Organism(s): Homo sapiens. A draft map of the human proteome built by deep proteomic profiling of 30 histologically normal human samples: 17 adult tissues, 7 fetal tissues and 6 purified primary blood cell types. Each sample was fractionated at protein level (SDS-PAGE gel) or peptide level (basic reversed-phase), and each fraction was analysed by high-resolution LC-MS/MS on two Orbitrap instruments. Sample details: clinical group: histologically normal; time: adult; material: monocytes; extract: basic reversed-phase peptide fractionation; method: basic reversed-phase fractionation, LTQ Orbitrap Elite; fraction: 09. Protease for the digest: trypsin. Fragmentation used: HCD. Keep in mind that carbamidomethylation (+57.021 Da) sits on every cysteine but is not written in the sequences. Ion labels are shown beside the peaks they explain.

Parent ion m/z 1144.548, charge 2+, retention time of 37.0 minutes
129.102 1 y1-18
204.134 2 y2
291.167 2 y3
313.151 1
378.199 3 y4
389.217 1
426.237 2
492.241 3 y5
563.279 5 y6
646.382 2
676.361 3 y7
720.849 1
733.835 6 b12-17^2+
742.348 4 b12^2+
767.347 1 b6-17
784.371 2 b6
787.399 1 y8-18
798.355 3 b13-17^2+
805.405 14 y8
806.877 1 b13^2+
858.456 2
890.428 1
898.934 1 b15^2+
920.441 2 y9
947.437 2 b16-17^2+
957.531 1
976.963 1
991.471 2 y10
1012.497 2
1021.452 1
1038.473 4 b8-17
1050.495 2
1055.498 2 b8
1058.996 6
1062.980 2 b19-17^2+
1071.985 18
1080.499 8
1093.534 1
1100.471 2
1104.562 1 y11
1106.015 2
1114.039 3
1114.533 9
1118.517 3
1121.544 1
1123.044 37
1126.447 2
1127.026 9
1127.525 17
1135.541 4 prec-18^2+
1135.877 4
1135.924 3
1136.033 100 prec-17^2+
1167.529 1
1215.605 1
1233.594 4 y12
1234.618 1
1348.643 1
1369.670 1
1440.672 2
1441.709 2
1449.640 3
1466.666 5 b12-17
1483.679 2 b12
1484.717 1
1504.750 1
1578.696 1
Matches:
* [Carbamyl]-RQAQQERDELADEIANSSGK [99%]
PTMs: carbamylation on the N-terminus
Explained intensity: 53%
Taxon: Homo sapiens
Neutral mass: 2287.081 Da
Order taken from the database: R1-E6, R7-D8, G19-K20